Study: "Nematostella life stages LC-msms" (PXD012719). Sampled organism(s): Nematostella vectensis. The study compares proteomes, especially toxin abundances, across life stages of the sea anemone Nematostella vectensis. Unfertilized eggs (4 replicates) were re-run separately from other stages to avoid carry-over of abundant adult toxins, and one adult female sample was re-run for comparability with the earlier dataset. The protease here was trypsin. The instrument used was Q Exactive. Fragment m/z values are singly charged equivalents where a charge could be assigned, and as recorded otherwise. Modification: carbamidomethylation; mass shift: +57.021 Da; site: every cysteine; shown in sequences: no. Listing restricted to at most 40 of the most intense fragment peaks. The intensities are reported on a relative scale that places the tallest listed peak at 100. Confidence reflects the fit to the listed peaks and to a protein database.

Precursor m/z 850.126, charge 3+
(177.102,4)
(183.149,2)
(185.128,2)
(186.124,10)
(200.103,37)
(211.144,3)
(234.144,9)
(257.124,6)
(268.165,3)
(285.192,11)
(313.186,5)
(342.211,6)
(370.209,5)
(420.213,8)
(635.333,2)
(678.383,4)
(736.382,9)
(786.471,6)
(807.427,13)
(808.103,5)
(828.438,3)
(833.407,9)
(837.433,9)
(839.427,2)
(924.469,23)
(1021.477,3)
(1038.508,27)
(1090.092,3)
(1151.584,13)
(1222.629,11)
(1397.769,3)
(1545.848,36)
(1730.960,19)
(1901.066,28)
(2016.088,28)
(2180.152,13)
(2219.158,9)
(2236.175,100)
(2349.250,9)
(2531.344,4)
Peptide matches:
- GAALGYDGLGKPILALNSTTSKGESK, 99%
Modifications: none
Formula: C111H186N30O38
Calculated mass: 2547.3544 Da
Bonds covered: 16 of 25
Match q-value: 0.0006
Neutral mass: 2547.356 Da
Annotation:
(177.102,4) n/a
(183.149,2) int. PI-CO
(185.128,2) int. AL
(186.124,10) int. GK
(200.103,37) b(3)
(211.144,3) int. PI
(234.144,9) y(2)
(257.124,6) n/a
(268.165,3) n/a
(285.192,11) a(4)
(313.186,5) b(4)
(342.211,6) a(5)
(370.209,5) b(5)
(420.213,8) y(4)
(635.333,2) y(6)
(678.383,4) n/a
(736.382,9) y(7)
(786.471,6) n/a
(807.427,13) n/a
(808.103,5) n/a
(828.438,3) n/a
(833.407,9) n/a
(837.433,9) y(8)
(839.427,2) n/a
(924.469,23) y(9)
(1021.477,3) y(10)-NH3
(1038.508,27) y(10)
(1090.092,3) y(21)++
(1151.584,13) y(11)
(1222.629,11) y(12)
(1397.769,3) b(15)
(1545.848,36) y(15)
(1730.960,19) y(17)
(1901.066,28) y(19)
(2016.088,28) y(20)
(2180.152,13) n/a
(2219.158,9) y(22)-NH3
(2236.175,100) y(22)
(2349.250,9) y(23)
(2531.344,4) n/a